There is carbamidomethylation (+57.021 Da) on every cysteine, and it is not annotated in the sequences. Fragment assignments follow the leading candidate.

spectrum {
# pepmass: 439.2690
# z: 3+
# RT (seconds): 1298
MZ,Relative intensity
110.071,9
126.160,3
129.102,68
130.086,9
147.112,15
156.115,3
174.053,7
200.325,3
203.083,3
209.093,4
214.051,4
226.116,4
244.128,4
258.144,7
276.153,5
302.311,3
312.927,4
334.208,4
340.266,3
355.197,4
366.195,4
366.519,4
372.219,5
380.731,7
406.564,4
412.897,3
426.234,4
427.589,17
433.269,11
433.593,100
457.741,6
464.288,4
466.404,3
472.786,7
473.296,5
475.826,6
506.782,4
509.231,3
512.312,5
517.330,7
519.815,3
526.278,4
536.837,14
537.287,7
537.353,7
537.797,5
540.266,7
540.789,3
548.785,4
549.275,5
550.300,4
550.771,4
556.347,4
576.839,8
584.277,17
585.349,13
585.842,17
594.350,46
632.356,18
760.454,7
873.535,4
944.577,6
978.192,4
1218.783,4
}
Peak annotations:
147.112	y1 +K
276.153	y2 +E
517.330	y4 +KI
632.356	y5 +D
760.454	y6 +K
380.731	y6(2+)
873.535	y7 +L
944.577	y8 +A
472.786	y8(2+)
536.837	y9(2+) +K
594.350	y10(2+) +D
244.128	b2 +KD
372.219	b3 +K
556.347	b5 +AL
464.288	b8(2+) +KDK
585.349	b10(2+) +IE
129.102	y1-18
130.086	y1-17
258.144	y2-18
585.842	y10-17(2+)
226.116	b2-18
355.197	b3-17
426.234	b4-17
334.208	b6-17(2+)
512.312	b9-17(2+)
576.839	b10-17(2+)
433.269	precursor-18(3+)
433.593	precursor-17(3+)
Possible identities: {"KDKALKDKIEK": "90%", "KDKAIKDKIEK": "10%"}
Modifications: none | Molecular formula: C58H106N16O18 | Calculated mass: 1314.7871 Da | Error: -1.5 ppm | Order not fixed by the main ion series: none

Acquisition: Species: Homo sapiens. Peptides were fragmented with HCD.